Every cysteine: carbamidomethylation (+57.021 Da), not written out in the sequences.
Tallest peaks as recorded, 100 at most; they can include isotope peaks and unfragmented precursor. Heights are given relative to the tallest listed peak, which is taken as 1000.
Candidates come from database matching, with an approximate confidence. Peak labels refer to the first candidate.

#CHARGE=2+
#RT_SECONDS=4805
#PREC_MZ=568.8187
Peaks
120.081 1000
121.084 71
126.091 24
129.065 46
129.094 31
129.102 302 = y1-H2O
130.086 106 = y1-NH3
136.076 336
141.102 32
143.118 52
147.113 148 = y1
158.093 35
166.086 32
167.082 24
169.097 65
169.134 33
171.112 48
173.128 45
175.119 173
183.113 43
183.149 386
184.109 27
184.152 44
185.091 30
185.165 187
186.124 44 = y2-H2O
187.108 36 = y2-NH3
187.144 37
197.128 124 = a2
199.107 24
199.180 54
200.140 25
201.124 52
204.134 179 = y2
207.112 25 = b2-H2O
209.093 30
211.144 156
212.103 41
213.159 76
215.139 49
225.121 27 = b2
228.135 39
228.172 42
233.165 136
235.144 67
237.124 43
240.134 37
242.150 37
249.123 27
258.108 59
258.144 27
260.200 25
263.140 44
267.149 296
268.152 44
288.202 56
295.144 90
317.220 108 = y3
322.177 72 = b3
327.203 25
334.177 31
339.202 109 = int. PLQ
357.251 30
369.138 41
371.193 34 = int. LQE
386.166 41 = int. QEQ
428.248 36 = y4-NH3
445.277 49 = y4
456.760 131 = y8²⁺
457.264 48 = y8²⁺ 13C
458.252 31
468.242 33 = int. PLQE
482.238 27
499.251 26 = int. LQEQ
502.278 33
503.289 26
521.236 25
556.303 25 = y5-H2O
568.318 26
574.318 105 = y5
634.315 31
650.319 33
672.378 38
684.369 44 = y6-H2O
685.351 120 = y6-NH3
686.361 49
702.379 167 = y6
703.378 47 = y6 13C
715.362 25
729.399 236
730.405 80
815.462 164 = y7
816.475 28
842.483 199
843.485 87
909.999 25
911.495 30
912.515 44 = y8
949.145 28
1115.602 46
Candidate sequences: {"(pyro)-QIPLQEQLGK": "high"}
Mods: cyclisation to pyroglutamate on the N-terminus | Elemental formula: C51H85N13O16 | Precursor error: -0.8 ppm | Explained intensity: 30% | Backbone bonds with an ion: 8 of 9 | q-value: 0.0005 | Measured neutral mass: 1135.623 Da | Residues the ladder does not order: Q1-I2

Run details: Recorded for this sample: organism: Clostridium kluyveri-dominated enrichment culture; material: cell pellet; medium: mineral medium. The digestion used trypsin. Spectra from Q Exactive, fragmentation method HCD.